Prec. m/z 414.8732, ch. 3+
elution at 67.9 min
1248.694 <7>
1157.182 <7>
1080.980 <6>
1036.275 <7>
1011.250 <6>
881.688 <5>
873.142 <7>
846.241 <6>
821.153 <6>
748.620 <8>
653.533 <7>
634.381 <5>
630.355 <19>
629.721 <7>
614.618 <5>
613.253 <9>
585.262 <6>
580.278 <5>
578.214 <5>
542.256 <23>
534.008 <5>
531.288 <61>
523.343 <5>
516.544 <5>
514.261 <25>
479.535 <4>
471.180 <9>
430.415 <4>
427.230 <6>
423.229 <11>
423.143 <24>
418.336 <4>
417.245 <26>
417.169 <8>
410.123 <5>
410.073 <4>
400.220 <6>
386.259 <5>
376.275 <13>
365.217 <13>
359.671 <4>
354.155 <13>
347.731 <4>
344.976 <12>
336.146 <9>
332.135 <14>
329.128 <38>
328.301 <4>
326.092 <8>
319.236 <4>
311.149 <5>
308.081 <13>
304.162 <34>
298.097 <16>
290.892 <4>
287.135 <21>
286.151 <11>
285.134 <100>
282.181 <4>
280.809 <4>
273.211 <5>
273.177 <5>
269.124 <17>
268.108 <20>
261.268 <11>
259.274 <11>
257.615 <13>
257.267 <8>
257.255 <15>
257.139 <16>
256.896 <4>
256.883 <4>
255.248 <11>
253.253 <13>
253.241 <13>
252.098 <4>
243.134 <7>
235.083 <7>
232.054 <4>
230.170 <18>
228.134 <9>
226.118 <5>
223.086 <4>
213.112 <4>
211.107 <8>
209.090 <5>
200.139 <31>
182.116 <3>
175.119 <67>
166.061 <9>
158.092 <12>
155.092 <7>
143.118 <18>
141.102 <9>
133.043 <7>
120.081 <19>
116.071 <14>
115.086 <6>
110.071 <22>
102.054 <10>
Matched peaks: y1 (175.119), y2 (304.162), y3 (417.245), y4 (531.288), y5 (630.355), b2 (285.134), b3^2 (223.086), b5 (613.253), y1-NH3 (158.092), y2-H2O (286.151), y2-NH3 (287.135), y3-NH3 (400.220), y4-NH3 (514.261), a2 (257.139), a3 (417.169), a5 (585.262), internal-C[+57.0215]PA (329.128), imm(E) (102.054), imm(H) (110.071), imm(F) (120.081), imm(C(cam)) (133.043)
Top candidate: FHC[+57.0215]PAVNIER
Assignment confidence: 0.99
Modified residues: carbamidomethylation on C3
Formula: C54H83N17O15S
Theoretical neutral mass: 1241.5975 Da
Bonds covered: 7 of 9
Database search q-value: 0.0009
Observed mass: 1241.598 Da
Order taken from the database: F1-H2, P4-A5

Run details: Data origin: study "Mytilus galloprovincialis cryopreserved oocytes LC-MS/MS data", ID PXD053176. The sample is from Mytilus galloprovincialis. Sample conditions: material: oocytes; multiplexed conditions: seawater control, DMSO 1.5 M, ethylene glycol 1.5 M, each cryoprotectant with flash freezing or monitored slow freezing; fraction: 2. The sample was digested using trypsin. Mass spectrometer: LTQ Orbitrap Elite.